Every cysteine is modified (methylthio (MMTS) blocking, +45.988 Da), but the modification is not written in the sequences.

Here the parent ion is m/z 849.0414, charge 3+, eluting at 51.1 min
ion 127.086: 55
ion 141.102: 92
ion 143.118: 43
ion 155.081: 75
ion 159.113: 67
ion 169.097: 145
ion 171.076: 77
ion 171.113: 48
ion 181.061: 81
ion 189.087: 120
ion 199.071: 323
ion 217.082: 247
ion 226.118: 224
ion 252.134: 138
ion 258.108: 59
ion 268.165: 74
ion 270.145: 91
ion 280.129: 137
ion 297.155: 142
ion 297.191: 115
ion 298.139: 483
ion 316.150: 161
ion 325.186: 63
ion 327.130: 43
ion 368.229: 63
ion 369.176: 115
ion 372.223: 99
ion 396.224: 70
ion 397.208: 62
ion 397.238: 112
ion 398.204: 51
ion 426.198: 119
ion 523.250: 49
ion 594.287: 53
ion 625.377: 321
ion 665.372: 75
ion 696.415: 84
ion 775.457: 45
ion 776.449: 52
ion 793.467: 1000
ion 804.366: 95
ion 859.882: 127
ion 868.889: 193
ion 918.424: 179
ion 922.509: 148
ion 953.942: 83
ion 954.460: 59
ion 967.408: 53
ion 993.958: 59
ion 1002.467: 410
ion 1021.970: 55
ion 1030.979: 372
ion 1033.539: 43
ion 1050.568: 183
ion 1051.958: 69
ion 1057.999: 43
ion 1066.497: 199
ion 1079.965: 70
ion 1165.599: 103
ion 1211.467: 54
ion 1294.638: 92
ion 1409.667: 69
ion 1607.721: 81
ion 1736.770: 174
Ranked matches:
1. ESVAGPAVES(+79.97)EDEDQEPAPRPQK, 0.98
PTMs: phosphorylation on S10
Elemental formula: C102H162N29O45P
Mass error: +0.3 ppm
Intensity explained: 81%
Cleavages seen: 13 of 22
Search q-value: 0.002
Species: Marchantia polymorpha
Assignments:
mz,ion
127.086,internal-GP-28
141.102,internal-PA-28
143.118,internal-VA-28
155.081,internal-GP
169.097,internal-PA
171.113,internal-VA
189.087,a_2
199.071,b_2-18
217.082,b_2
226.118,internal-PQ
258.108,internal-QE
268.165,internal-PAV
297.155,internal-AGPA
298.139,b_3-18
316.150,b_3
325.186,internal-VAGP
369.176,b_4-18
372.223,y_3
397.208,internal-PAVE
397.238,y_7(2+)
426.198,b_5-18
523.250,b_6-18
594.287,b_7-18
625.377,y_5
696.415,y_6
793.467,y_7
804.366,y_14-98(2+)
868.889,y_15-98(2+)
918.424,y_16-98(2+)
922.509,y_8
953.942,y_17-98(2+)
967.408,y_16(2+)
1002.467,y_18-98(2+)
1030.979,y_19-98(2+)
1033.539,y_9-17
1050.568,y_9
1066.497,y_20-98(2+)
1079.965,y_19(2+)
1165.599,y_10
1294.638,y_11
1409.667,y_12
1607.721,y_14-98
1736.770,y_15-98

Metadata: Taxon: Marchantia polymorpha. enzyme=trypsin. Acquired on Orbitrap Exploris 480 with HCD.